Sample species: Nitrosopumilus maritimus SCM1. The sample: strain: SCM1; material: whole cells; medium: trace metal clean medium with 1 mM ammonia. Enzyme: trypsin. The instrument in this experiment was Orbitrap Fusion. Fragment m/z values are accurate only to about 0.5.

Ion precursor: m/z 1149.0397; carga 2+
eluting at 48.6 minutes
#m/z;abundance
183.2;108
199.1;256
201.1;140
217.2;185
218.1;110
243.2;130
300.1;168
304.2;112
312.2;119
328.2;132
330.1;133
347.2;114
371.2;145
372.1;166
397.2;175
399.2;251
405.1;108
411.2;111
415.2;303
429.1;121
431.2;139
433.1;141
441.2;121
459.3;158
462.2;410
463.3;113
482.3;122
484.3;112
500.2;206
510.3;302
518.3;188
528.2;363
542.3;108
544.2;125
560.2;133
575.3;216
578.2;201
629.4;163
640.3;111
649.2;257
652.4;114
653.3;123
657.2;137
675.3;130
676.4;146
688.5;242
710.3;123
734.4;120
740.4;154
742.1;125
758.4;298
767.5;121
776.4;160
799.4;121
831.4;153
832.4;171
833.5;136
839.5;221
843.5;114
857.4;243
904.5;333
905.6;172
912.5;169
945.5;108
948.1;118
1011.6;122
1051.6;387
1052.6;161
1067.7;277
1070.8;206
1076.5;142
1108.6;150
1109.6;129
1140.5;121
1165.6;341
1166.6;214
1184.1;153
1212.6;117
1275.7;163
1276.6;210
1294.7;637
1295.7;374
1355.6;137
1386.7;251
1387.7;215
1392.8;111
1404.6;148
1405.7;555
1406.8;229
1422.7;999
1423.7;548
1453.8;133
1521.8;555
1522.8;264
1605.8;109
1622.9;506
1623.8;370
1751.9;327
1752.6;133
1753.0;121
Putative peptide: ESESLETVQENFSELLDAEK (very high)
PTMs: none
Chemical formula: C97H153N23O41
Theoretical neutral mass: 2296.0594 Da
Error: +2.4 ppm
Bonds covered: 14 of 19
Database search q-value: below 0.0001
Source protein: Protein GrpE (Nmar_0095, A9A134)
Position in protein: 26-45
Neutral mass: 2296.065 Da
Annotation: 199.1 b2-H2O, 217.2 b2, 328.2 b3-H2O, 347.2 y3, 415.2 b4-H2O, 433.1 b4, 462.2 y4, 463.3 y4 13C, 518.3 a5, 528.2 b5-H2O, 575.3 y5, 657.2 b6-H2O, 675.3 b6, 688.5 y6, 758.4 b7-H2O, 776.4 b7, 857.4 b8-H2O, 904.5 y8, 905.6 y8 13C, 1051.6 y9, 1052.6 y9 13C, 1165.6 y10, 1166.6 y10 13C, 1294.7 y11, 1295.7 y11 13C, 1405.7 y12-NH3, 1406.8 y12-NH3 13C, 1422.7 y12, 1423.7 y12 13C, 1521.8 y13, 1522.8 y13 13C, 1605.8 y14-NH3, 1622.9 y14, 1623.8 y14 13C, 1751.9 y15